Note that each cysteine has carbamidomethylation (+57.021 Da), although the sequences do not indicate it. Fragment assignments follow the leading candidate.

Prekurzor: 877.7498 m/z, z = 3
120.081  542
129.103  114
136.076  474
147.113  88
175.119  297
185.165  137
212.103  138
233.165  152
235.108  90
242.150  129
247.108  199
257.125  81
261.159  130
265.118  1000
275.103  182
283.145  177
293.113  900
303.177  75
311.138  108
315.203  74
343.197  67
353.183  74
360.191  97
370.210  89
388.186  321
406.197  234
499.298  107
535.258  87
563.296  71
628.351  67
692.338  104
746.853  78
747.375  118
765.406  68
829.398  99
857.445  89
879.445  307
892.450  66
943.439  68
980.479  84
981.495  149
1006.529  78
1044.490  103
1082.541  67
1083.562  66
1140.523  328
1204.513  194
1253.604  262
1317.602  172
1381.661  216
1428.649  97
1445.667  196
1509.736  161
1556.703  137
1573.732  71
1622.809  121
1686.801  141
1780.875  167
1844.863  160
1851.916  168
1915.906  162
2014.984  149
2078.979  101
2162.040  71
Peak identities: a2 at 265.12; b2 at 293.11; imm. F at 120.08; imm. Y at 136.08; y9-CH4SO at 1140.52; b3-H2O at 388.19; y7-CH4SO at 879.45; y1 at 175.12; y10-CH4SO at 1253.60; b3 at 406.20; y11-CH4SO at 1381.66; y11 at 1445.67; y9 at 1204.51; b2-H2O at 275.10; FY-CO internal at 283.15; y10 at 1317.60; y16-CH4SO at 1851.92; y15-CH4SO at 1780.88; y16 at 1915.91; y15 at 1844.86; LF-CO internal at 233.17; y17-CH4SO at 2014.98; y13 at 1686.80; y12-NH3 at 1556.70; LF internal at 261.16; LQ internal at 242.15; y13-CH4SO at 1622.81; FY internal at 311.14; y4-CH4SO at 499.30; y5 at 692.34; y8 at 1044.49; y17 at 2078.98; y6 at 829.40; YA internal at 235.11; LQQ internal at 370.21; b4-H2O at 535.26; QQ internal at 257.13; y2 at 303.18; y12 at 1573.73; y18-CH4SO at 2162.04; y4 at 563.30; y7 at 943.44; ASAL internal at 343.20
Suggested sequence: EYLFYASALQQLCTNHEM[+15.9949]LQR
ID confidence: 99%
Modified residues: oxidation on M18
Chemical formula: C115H175N31O36S2
Monoisotopic mass: 2630.2257 Da
Mass error: +0.7 ppm
Bond coverage: 17 of 20
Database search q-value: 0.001
Protein match: SFRICE_026235 (LOC118268399, A0A2H1WMU9)

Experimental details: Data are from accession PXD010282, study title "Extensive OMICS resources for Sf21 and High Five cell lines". The study's record names Spodoptera frugiperda and Trichoplusia ni. Proteins were cut into peptides with trypsin. Fragments with a clear isotope pattern were recalculated as singly charged ions.